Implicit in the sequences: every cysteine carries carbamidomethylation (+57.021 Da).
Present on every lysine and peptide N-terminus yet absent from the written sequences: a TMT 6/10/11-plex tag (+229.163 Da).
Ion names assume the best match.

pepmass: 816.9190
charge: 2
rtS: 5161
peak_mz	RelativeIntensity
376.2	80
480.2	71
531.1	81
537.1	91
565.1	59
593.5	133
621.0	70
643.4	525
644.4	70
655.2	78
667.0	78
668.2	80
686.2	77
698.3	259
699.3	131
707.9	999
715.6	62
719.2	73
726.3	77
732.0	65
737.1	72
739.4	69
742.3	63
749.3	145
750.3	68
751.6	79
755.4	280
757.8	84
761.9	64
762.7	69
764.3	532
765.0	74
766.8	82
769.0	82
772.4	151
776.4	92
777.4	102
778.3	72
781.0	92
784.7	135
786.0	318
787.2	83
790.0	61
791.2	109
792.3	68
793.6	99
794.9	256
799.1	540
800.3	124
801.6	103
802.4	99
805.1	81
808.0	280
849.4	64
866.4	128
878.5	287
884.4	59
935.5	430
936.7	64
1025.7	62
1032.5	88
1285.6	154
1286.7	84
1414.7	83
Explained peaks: 935.5 is b6 | 878.5 is b5 | 755.4 is y8 | 808.0 is prec-H2O²⁺ | 698.3 is y7 | 1285.6 is b10 | 749.3 is b4 | 593.5 is a3 | 699.3 is y7 13C | 866.4 is y9-H2O | 1032.5 is b7 | 1286.7 is b10 13C | 1414.7 is b11 | 750.3 is b4 13C | 936.7 is b6 13C | 884.4 is y9
Best candidate: LDYQEGPPGVEIS - 0.99
Formula: C70[13C]4H114N15[15N]O25
Intensity explained: 29%
Backbone bonds with an ion: 6 of 12
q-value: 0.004
From protein: Inter-alpha-trypsin inhibitor heavy chain H4 (ITIH4, Q14624)
Position in protein: 912-924
Neutral mass: 1631.823 Da
Specificity: one end was not made by the enzyme
Stretches of unproven order: L1-Q4, P8-V10, I12-S13

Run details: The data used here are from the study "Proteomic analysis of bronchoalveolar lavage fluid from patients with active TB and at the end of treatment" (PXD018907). Sample source (organism): Homo sapiens. Recorded for this sample: material: bronchoalveolar lavage fluid supernatant; mixed groups: active TB pretreatment and end of treatment in one TMT set; extract: albumin and IgG depleted, C18 StageTip fractionated peptides; fraction: fraction 2. The sample was digested using trypsin. Which instrument and fragmentation? Orbitrap Fusion Lumos and CID. The fragment scans are low resolution (about ±0.5 m/z).